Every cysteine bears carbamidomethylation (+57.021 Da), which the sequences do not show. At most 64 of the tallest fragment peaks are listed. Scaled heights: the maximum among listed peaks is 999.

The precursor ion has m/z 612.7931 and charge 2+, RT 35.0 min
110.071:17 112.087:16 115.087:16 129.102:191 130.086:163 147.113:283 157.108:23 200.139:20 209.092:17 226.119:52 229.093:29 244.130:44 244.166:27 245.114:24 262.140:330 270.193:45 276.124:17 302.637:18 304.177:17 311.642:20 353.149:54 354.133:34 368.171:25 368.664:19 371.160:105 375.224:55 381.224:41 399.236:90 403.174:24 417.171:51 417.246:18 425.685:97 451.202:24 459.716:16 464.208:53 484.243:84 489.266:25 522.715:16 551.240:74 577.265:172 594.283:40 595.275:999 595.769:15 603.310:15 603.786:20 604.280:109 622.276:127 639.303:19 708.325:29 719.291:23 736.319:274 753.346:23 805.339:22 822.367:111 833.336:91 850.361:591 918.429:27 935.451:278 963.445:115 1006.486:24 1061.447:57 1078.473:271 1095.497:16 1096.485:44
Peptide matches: {"RFCSANNIDK": "99%"}
Calculated monoisotopic mass: 1223.5717 Da | Precursor error: -0.0 ppm | Matched intensity: 63% | Residues whose order the peaks leave open: R1-F2
Peak identities:
| m/z | ion |
|---|---|
| 147.11 | y1+ |
| 262.14 | y2+ |
| 375.22 | y3+ |
| 489.27 | y4+ |
| 603.31 | y5+ |
| 304.18 | b2+ |
| 464.21 | b3+ |
| 551.24 | b4+ |
| 622.28 | b5+ |
| 311.64 | b5++ |
| 736.32 | b6+ |
| 368.66 | b6++ |
| 850.36 | b7+ |
| 425.69 | b7++ |
| 963.45 | b8+ |
| 1078.47 | b9+ |
| 129.10 | y1-H2O+ |
| 130.09 | y1-NH3+ |
| 244.13 | y2-H2O+ |
| 245.11 | y2-NH3+ |
| 302.64 | b5-H2O++ |
| 719.29 | b6-NH3+ |
| 833.34 | b7-NH3+ |
| 417.17 | b7-NH3++ |
| 1061.45 | b9-NH3+ |
| 594.28 | a5+ |
| 708.33 | a6+ |
| 822.37 | a7+ |
| 935.45 | a8+ |
| 603.79 | parent-H2O++ |
| 604.28 | parent-NH3++ |
| 229.09 | internal NN |
| 112.09 | Imm-R-NH3 |

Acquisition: Protein digestion was performed with trypsin. Precursors were fragmented using HCD; instrument: Orbitrap Exploris 480.